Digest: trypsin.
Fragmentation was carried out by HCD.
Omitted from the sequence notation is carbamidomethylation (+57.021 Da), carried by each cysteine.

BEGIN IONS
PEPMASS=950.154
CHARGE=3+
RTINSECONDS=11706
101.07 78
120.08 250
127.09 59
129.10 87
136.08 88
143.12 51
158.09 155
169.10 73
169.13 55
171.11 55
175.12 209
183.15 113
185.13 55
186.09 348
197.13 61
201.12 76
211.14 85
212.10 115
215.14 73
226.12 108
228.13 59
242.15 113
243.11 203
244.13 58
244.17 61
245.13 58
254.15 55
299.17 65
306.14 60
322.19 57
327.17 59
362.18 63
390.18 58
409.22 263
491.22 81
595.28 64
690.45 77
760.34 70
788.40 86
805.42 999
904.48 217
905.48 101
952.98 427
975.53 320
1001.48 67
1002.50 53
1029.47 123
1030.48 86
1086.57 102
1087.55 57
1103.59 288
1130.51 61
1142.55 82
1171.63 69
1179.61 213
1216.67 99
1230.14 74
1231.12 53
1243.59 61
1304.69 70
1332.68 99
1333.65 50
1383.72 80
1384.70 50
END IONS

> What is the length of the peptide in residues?
The peptide has 26 residues.

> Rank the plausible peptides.
#1 NAGFTPQERQGFGELLQAVPLADSFR (0.99)

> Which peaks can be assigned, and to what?
805.42 = y7+, 186.09 = b2+, 975.53 = y9+, 1103.59 = y10+, 409.22 = y3+, 120.08 = Imm-F, 904.48 = y8+, 1179.61 = y21++, 175.12 = y1+, 243.11 = b3+, 158.09 = a2+, 183.15 = internal PL-CO, 242.15 = internal LQ, 226.12 = internal PQ, 1086.57 = y10-NH3+, 1216.67 = y11+, 788.40 = y7-NH3+, 211.14 = internal PL, 491.22 = b5+, 101.07 = Imm-Q, 1230.14 = y22++, 760.34 = b14++, 1001.48 = b9+, 299.17 = internal QAV, 595.28 = y5+, 362.18 = a4+, 197.13 = internal VP, 306.14 = internal GFT, 327.17 = internal TPQ, 390.18 = b4+, 322.19 = y2+, 171.11 = internal AV, 169.13 = internal VP-CO, 185.13 = internal LA, 143.12 = internal AV-CO

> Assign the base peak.
Peak m/z 805.42 -> y7+: the last 7 residues (PLADSFR), charge 1+.

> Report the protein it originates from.
DNA repair nuclease/redox regulator APEX1 (APEX1, P27695), residues 229 to 254.